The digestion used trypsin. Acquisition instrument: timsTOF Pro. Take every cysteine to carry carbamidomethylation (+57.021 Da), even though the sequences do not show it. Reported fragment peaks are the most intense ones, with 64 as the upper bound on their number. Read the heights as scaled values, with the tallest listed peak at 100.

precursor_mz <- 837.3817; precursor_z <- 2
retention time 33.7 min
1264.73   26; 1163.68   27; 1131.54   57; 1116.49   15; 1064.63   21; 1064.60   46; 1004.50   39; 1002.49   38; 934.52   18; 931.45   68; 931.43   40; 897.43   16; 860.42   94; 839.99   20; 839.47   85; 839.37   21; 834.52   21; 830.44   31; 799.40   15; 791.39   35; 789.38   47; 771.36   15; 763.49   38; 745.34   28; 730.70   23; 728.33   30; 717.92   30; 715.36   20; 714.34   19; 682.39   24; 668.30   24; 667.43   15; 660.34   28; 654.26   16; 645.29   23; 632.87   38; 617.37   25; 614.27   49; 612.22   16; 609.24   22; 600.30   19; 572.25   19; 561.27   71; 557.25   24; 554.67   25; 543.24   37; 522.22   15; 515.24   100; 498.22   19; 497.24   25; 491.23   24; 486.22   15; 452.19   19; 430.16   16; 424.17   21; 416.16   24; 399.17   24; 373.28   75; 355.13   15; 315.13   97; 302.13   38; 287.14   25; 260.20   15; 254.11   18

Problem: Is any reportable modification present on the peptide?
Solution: No, none.

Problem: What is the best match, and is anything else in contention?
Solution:
#1 GEQDLEAAAEVAAEDR [99%]

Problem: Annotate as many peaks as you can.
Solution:
561.27  y5
660.34  y6
789.38  y7
860.42  y8
931.45  y9
1002.49  y10
1131.54  y11
315.13  b3
430.16  b4
543.24  b5
771.36  y7-H2O
287.14  a3
515.24  a5
486.22  EQDL internal

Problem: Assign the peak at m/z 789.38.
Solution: At m/z 789.38: y7, corresponding to the last 7 residues (EVAAEDR), charge 1+.